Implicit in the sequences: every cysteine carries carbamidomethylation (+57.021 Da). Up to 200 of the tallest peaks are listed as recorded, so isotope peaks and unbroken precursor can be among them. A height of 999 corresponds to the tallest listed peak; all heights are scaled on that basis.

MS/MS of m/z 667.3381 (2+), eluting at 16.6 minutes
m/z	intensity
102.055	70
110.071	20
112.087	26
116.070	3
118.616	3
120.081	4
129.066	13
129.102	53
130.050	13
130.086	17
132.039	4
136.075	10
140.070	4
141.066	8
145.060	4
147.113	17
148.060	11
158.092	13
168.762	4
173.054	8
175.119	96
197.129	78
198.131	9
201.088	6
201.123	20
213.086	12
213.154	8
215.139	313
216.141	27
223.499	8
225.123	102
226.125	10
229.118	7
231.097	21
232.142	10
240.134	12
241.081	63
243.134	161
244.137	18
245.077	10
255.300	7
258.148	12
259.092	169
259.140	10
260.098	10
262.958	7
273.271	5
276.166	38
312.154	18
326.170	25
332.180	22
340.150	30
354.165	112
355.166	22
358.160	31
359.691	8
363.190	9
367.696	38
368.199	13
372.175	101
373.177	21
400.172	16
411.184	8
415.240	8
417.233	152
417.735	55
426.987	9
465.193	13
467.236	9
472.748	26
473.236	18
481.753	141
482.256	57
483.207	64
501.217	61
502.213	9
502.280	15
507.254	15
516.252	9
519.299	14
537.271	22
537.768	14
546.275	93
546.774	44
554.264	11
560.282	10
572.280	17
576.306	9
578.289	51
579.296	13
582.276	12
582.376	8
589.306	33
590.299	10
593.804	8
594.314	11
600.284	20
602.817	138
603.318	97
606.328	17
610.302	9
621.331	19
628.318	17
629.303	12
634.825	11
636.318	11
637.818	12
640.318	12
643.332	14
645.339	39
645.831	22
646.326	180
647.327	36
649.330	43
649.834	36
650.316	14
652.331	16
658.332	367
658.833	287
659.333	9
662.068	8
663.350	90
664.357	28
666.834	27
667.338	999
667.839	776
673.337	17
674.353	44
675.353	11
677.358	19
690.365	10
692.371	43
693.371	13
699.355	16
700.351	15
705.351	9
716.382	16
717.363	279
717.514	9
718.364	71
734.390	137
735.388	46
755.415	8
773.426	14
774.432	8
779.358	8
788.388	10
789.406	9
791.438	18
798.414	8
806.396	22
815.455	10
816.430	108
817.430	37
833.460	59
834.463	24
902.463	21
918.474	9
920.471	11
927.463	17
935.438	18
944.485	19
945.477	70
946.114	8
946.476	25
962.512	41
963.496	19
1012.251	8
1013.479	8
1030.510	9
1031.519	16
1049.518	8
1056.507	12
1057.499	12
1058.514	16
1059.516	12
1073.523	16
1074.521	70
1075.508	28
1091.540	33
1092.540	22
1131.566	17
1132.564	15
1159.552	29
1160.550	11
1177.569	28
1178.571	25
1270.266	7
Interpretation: ELEEVAGSSRTR - 99%
Modifications: none | Formula: C53H92N18O22 | Monoisotopic mass: 1332.6634 Da | Precursor error: -1.3 ppm | Share of listed intensity explained: 81% | Cleavages seen: 10 of 11 | Order taken from the database: S9-R10
Fragment assignments: a1 = 102.06 | immonium R-NH3 = 112.09 | int(AG) = 129.07 | int(GS) = 145.06 | y1-NH3 = 158.09 | y1 = 175.12 | int(EV-CO) = 201.12 | a2 = 215.14 | a2 13C = 216.14 | b2-H2O = 225.12 | b2-H2O 13C = 226.13 | int(EV) = 229.12 | int(EE-CO) = 231.10 | int(EE-H2O) = 241.08 | b2 = 243.13 | b2 13C = 244.14 | int(EE) = 259.09 | y2-NH3 = 259.14 | y2 = 276.17 | y6++ = 332.18 | int(EEV-H2O) = 340.15 | b3-H2O = 354.17 | b3-H2O 13C = 355.17 | int(EEV) = 358.16 | y7++ = 367.70 | y7++ 13C = 368.20 | b3 = 372.18 | b3 13C = 373.18 | y3-NH3 = 415.24 | y8++ = 417.23 | y8++ 13C = 417.74 | y9-H2O++ = 472.75 | y9-NH3++ = 473.24 | y9++ = 481.75 | y9++ 13C = 482.26 | b4-H2O = 483.21 | b4 = 501.22 | y4 = 519.30 | y10-H2O++ = 537.27 | y10-H2O++ 13C = 537.77 | y10++ = 546.28 | y10++ 13C = 546.77 | b5-H2O = 582.28 | y5-NH3 = 589.31 | b5 = 600.28 | y11++ = 602.82 | y11++ 13C = 603.32 | y5 = 606.33 | y6-H2O = 645.34 | y6-NH3 = 646.33 | y6-NH3 13C = 647.33 | precursor-H2O++ = 658.33 | precursor-H2O++ 13C = 658.83 | precursor-H2O++ 13C2 = 659.33 | y6 = 663.35 | y6 13C = 664.36 | precursor++ = 667.34 | precursor++ 13C = 667.84 | y7-H2O = 716.38 | y7-NH3 = 717.36 | y7-NH3 13C = 718.36 | y7 = 734.39 | y7 13C = 735.39 | y8-H2O = 815.46 | y8-NH3 = 816.43 | y8-NH3 13C = 817.43 | y8 = 833.46 | y8 13C = 834.46 | y9-H2O = 944.49 | y9-NH3 = 945.48 | y9-NH3 13C = 946.48 | a10 = 1030.51 | b10 = 1058.51 | b10 13C = 1059.52 | y10-H2O = 1073.52 | y10-NH3 = 1074.52 | y10 = 1091.54 | y10 13C = 1092.54 | a11 = 1131.57 | a11 13C = 1132.56 | b11 = 1159.55 | b11 13C = 1160.55

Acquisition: The sample: run type: standard. Fragmentation technique: HCD. No biological sample was used; the peptides were synthesised.